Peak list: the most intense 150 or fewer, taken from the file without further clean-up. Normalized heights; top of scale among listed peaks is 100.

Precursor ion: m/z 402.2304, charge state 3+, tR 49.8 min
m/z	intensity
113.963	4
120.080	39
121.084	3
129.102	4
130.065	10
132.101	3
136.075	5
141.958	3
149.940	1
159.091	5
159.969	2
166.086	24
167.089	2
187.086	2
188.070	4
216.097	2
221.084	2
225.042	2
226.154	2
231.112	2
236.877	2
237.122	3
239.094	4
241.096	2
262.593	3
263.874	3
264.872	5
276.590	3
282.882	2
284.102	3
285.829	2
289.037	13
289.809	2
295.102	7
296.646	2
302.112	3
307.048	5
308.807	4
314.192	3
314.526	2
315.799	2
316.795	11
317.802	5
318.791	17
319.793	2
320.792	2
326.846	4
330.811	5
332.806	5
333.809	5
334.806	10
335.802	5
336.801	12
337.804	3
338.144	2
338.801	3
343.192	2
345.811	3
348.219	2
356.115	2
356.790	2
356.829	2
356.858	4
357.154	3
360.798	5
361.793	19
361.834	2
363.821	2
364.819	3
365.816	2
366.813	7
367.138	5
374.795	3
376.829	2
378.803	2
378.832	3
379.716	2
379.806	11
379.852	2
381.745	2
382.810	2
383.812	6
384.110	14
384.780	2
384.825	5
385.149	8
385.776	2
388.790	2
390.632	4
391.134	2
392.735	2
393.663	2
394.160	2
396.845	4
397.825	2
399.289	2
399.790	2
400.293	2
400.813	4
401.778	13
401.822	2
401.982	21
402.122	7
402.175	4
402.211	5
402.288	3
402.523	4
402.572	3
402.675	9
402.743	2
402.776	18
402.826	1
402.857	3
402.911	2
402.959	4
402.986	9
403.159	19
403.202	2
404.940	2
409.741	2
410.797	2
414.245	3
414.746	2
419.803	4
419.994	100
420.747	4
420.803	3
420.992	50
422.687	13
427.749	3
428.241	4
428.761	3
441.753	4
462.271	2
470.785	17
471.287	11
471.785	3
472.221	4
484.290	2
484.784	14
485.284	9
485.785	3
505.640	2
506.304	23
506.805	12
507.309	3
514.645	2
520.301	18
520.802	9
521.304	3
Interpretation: KRRMWPLAF, 0.90
Mods: none
Elemental formula: C57H89N17O10S
Backbone bonds with an ion: 4 of 8
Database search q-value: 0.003
Organism: Homo sapiens
Order taken from the database: K1-W5
Ion assignments:
mz,ion
120.08,imm(F)
121.08,imm(F) isotope
159.09,imm(W)
166.09,y1
167.09,y1 isotope
237.12,y2
379.72,b5++
428.24,b6++
484.78,b7++
485.28,b7++ isotope
485.79,b7++ 2nd isotope
520.30,b8++
520.80,b8++ isotope
521.30,b8++ 2nd isotope

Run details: The sample under study is from Homo sapiens. Experimental condition: material: tumor tissue; clinical group: clear cell renal cell carcinoma; extract: HLA class I peptides (W6/32 immunoprecipitation). Undigested sample; no protease applied. Data were collected with HCD fragmentation on LTQ Orbitrap.